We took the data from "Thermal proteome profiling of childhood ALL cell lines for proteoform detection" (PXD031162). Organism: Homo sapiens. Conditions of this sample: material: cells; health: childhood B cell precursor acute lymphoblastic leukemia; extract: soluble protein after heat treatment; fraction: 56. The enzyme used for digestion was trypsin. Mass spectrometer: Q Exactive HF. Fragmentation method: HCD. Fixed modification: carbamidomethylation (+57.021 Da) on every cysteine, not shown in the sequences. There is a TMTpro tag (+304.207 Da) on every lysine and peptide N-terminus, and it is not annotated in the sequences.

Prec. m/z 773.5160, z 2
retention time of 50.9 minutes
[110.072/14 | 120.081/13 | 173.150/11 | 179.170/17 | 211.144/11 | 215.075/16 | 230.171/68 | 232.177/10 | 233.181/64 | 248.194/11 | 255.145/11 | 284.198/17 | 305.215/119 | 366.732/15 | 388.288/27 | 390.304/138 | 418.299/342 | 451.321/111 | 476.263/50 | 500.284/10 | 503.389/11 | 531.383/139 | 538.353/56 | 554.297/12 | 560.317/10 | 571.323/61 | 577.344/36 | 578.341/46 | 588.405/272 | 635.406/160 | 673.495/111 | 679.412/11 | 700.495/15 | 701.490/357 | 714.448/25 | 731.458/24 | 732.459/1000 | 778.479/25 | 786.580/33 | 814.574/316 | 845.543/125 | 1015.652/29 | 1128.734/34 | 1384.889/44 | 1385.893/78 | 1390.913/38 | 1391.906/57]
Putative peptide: ILGILPPSK (99%)
Molecular formula: C61[13C]14H130N12[15N]4O17
Calculated mass: 1545.0151 Da
Backbone bonds with an ion: 8 of 8
Organism: Homo sapiens
Neutral mass: 1545.017 Da
Stretches of unproven order: none
Fragment matches:
[110.072/14 (?) | 120.081/13 (?) | 173.150/11 (?) | 179.170/17 (?) | 211.144/11 (int. LP) | 215.075/16 (?) | 230.171/68 (?) | 232.177/10 (?) | 233.181/64 (?) | 248.194/11 (?) | 255.145/11 (?) | 284.198/17 (int. LGI) | 305.215/119 (whole tag) | 366.732/15 (y_4^2) | 388.288/27 (?) | 390.304/138 (a_1) | 418.299/342 (b_1) | 451.321/111 (y_1) | 476.263/50 (?) | 500.284/10 (?) | 503.389/11 (a_2) | 531.383/139 (b_2) | 538.353/56 (y_2) | 554.297/12 (?) | 560.317/10 (?) | 571.323/61 (?) | 577.344/36 (?) | 578.341/46 (?) | 588.405/272 (b_3) | 635.406/160 (y_3) | 673.495/111 (a_4) | 679.412/11 (?) | 700.495/15 (?) | 701.490/357 (b_4) | 714.448/25 (y_4-18) | 731.458/24 (?) | 732.459/1000 (y_4) | 778.479/25 (?) | 786.580/33 (a_5) | 814.574/316 (b_5) | 845.543/125 (y_5) | 1015.652/29 (y_7) | 1128.734/34 (y_8) | 1384.889/44 (?) | 1385.893/78 (?) | 1390.913/38 (?) | 1391.906/57 (?)]